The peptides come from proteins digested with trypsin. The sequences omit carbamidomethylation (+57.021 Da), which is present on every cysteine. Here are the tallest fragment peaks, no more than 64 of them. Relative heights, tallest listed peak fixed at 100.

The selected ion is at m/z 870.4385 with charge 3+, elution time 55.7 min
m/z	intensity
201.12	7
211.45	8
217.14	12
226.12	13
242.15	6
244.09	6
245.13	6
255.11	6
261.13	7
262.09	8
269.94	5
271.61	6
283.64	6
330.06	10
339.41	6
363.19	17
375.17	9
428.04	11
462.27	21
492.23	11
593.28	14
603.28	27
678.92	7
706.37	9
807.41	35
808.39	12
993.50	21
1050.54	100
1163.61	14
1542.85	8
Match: VEM[+15.9949]NLVTSQGVGQSIGSVTITETDK 90%
Calculated mass: 2608.2902 Da
Error: +1.3 ppm
Precursor neutral mass: 2608.294 Da
Order taken from the database: V1-L5, V6-S14, S17-V18, T23-K25
Ions assigned:
a2: 201.12
internal M[+15.9949]N: 262.09
y3: 363.19
internal M[+15.9949]NL: 375.17
y4: 492.23
y5: 593.28
b5: 603.28
y6: 706.37
y7: 807.41
y9: 993.50
y10: 1050.54
y11: 1163.61